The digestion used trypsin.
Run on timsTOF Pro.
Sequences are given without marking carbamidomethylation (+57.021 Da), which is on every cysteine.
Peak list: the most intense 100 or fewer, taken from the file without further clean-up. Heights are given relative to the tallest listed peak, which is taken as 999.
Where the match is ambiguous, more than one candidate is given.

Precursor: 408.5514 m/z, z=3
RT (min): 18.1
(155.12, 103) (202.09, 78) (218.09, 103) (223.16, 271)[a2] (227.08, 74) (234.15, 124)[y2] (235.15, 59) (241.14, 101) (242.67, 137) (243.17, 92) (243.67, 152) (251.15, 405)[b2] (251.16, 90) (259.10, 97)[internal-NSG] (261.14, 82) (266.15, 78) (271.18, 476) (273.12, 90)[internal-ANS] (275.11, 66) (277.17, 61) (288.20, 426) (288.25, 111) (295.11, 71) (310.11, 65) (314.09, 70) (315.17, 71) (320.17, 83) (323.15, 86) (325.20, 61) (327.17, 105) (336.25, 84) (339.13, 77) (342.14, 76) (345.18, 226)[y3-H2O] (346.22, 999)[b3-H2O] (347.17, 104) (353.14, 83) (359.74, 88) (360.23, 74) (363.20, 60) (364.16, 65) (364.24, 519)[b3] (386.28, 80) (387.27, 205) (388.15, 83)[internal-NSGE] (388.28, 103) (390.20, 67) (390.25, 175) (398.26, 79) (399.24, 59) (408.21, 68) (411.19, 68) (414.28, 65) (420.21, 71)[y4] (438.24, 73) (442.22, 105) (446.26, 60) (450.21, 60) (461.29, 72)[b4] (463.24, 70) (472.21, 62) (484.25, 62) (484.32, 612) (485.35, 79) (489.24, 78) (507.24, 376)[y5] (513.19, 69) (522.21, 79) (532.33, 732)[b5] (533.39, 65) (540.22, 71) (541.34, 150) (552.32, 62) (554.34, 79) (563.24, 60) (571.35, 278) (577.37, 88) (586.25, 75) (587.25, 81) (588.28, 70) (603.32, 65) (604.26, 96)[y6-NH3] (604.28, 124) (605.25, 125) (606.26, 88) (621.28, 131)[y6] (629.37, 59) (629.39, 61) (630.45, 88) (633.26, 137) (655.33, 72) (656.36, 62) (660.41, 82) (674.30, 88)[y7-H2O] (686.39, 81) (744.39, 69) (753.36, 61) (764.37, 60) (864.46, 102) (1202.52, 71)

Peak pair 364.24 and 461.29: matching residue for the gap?
For a gap of 97.05, the match is proline (P), with residue mass 97.05.

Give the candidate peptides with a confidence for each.
HLIPAANSGESK - 99%

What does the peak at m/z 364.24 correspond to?
The peak at m/z 364.24 comes from b3, that is, the first 3 residues (HLI), charge 1+.

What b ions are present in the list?
b2, b3, b4 and b5.

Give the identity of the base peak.
At m/z 346.22: b3-H2O, corresponding to the first 3 residues (HLI), charge 1+ after loss of water.